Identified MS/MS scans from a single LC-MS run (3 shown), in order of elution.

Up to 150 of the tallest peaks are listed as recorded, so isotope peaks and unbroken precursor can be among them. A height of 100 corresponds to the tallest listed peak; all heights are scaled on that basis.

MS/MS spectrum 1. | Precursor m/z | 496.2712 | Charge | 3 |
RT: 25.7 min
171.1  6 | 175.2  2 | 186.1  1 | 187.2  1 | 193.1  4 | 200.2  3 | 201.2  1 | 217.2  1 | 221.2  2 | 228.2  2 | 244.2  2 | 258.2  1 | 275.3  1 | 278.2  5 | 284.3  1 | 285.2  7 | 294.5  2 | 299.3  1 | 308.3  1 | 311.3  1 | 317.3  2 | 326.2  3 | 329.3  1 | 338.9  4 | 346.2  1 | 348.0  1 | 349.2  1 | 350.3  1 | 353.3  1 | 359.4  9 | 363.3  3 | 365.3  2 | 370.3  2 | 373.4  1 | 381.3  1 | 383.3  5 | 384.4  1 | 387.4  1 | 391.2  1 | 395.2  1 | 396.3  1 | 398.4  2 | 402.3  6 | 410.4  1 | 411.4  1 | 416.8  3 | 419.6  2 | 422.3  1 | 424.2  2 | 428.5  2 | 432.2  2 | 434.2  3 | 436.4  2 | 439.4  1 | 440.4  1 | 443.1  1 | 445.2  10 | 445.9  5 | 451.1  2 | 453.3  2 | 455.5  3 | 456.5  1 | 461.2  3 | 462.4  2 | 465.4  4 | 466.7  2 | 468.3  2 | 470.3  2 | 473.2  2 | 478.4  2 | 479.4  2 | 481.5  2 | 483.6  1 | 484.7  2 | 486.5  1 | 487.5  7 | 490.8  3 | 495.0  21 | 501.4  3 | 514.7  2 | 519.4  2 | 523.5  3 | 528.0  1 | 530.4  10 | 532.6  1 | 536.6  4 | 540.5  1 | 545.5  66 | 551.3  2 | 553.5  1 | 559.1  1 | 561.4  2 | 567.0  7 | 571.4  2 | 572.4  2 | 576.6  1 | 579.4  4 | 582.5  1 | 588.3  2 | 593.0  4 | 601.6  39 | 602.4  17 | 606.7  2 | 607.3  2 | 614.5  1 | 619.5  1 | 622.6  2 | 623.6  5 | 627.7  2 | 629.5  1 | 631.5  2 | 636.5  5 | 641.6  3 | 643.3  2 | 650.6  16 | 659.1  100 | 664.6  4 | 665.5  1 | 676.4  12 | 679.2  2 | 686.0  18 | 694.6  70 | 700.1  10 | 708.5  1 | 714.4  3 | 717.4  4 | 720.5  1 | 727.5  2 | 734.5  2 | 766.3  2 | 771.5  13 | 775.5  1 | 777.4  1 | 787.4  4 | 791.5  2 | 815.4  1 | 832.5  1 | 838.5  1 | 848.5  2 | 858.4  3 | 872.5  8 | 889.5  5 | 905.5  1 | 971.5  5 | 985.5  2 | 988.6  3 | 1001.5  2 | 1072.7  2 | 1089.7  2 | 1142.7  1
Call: VANLTVGDETGRVR
Match confidence: firm, 99%
Formula: C61H107N21O22
Calculated mass: 1485.7900 Da
Intensity explained: 45%
Observed mass: 1485.792 Da
Identified fragments:
b2 171.1
y1 175.2
b3 285.2
y6²⁺ 359.4
y7²⁺ 416.8
y8²⁺ 445.2
y10²⁺ 545.5
y5 588.3
y11²⁺ 601.6
b12²⁺ 607.3
y12²⁺ 659.1
y13²⁺ 694.6
y6 717.4
y8 889.5
y9 988.6

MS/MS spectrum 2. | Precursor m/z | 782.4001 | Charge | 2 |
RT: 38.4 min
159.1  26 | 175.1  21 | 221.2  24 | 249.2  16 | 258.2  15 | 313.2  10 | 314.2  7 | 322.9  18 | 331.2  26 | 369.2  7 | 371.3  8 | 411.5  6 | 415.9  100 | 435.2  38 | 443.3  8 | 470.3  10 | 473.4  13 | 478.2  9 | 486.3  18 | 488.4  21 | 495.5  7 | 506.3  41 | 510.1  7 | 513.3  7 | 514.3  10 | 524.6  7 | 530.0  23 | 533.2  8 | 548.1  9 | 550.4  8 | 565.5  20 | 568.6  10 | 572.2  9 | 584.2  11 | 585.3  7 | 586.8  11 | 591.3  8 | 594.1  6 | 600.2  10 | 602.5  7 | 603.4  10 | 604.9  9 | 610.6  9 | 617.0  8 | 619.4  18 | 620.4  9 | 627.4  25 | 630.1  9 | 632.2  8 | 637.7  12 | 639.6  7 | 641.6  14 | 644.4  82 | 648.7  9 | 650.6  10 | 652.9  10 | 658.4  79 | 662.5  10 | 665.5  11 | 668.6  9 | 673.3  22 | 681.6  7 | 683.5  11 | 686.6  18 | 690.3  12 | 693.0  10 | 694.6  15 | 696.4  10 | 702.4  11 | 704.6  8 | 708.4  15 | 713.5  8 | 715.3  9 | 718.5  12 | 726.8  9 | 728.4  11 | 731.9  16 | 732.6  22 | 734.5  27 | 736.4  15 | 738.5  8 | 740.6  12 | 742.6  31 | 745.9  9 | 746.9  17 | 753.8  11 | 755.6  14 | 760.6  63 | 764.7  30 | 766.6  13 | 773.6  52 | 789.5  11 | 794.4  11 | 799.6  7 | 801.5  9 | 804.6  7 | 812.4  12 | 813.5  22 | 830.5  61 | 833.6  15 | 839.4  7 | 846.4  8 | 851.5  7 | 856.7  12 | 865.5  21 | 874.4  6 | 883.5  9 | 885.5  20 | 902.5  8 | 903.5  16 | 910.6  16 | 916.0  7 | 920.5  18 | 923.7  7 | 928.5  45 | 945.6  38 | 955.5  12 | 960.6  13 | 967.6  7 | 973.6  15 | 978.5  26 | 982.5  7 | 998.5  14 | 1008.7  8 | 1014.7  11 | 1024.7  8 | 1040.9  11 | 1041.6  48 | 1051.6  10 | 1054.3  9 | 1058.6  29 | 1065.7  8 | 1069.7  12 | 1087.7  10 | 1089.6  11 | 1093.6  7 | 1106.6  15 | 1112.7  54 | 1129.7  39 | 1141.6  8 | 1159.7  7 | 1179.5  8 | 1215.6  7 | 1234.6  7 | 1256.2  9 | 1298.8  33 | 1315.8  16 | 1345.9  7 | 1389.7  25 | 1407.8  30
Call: TFWALDADLAERR
Match confidence: firm, 99%
Formula: C70H106N20O21
Calculated mass: 1562.7841 Da
Intensity explained: 45%
Observed mass: 1562.786 Da
Identified fragments:
imm. W 159.1
y1 175.1
a2 221.2
b2 249.2
y2-H2O 313.2
y2 331.2
y6-H2O²⁺ 371.3
y7²⁺ 415.9
b3 435.2
y3-NH3 443.3
y8²⁺ 473.4
b4-H2O 488.4
b4 506.3
y4-H2O 513.3
y4-NH3 514.3
y9²⁺ 530.0
y10²⁺ 565.5
b5 619.4
b5 isotope 620.4
y5-NH3 627.4
y5 644.4
y11²⁺ 658.4
b6 734.5
precursor-H2O²⁺ 773.6
y7-NH3 813.5
y7 830.5
b8-H2O 902.5
b8 920.5
y8-NH3 928.5
y8 945.6
y9-NH3 1041.6
y9 1058.6
y10-NH3 1112.7
y10 1129.7
b11-H2O 1215.6
y11 1315.8
b12 1389.7

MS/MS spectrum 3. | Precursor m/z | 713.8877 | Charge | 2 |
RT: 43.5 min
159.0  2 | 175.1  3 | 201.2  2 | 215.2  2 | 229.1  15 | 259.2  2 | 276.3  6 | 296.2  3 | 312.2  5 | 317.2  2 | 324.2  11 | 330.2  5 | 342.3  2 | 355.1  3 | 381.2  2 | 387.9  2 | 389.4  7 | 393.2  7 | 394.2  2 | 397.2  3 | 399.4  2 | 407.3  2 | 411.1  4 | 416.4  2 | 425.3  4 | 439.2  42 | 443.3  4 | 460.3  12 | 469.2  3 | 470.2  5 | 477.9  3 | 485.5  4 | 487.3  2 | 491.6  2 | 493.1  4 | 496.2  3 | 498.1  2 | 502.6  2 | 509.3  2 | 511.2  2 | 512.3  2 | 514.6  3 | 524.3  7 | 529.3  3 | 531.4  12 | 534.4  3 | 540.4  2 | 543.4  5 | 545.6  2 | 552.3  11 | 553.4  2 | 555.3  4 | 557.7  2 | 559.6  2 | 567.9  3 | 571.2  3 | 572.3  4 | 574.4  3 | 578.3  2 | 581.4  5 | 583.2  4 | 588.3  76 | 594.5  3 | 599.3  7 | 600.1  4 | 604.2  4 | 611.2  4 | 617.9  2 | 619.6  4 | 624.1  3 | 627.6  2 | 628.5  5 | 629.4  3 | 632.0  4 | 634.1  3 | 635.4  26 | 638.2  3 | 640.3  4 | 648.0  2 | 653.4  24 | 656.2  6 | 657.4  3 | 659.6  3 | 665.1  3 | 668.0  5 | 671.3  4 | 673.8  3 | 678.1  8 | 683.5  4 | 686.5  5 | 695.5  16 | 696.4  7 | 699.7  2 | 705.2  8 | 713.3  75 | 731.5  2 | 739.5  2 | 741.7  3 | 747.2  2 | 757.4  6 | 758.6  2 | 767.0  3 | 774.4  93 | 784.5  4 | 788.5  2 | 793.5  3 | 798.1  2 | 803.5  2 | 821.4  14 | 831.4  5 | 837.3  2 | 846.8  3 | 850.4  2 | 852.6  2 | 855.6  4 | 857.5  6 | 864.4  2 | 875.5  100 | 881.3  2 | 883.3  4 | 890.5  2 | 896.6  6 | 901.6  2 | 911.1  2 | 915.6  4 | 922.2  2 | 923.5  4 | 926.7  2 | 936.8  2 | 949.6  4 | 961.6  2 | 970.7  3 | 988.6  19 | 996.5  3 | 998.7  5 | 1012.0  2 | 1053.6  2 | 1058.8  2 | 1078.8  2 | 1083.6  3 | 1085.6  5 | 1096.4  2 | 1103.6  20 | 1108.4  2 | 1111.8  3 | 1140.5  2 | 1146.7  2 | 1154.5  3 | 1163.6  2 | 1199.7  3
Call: [-17.0265]-QVIDLTWGAALTR
Match confidence: firm, 99%
Formula: C65H103N17O19
Calculated mass: 1425.7616 Da
Intensity explained: 50%
Observed mass: 1425.761 Da
Identified fragments:
imm. W 159.0
y1 175.1
y2 276.3
b3 324.2
y3 389.4
b4 439.2
y4-NH3 443.3
y4 460.3
a5 524.3
y5 531.4
b5-H2O 534.4
b5 552.3
b5 isotope 553.4
y6 588.3
b6-H2O 635.4
b6 653.4
y7-NH3 757.4
y7-NH3 isotope 758.6
y7 774.4
b7-H2O 821.4
y8 875.5
y9 988.6
y10-H2O 1085.6
y10 1103.6

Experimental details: Recorded for this sample: run type: fraction series; organism: Candidatus Nanohaloarchaeum antarcticus with Halorubrum lacusprofundi (enrichment co-culture); material: cells (whole cell protein extract); extract: SDS-PAGE gel slice, in-gel trypsin digest; fraction: gel slice 95-175 kDa. Proteins were cut into peptides with trypsin. MS used: Orbitrap Fusion Lumos. Expect fragment mass errors of up to 0.5 m/z.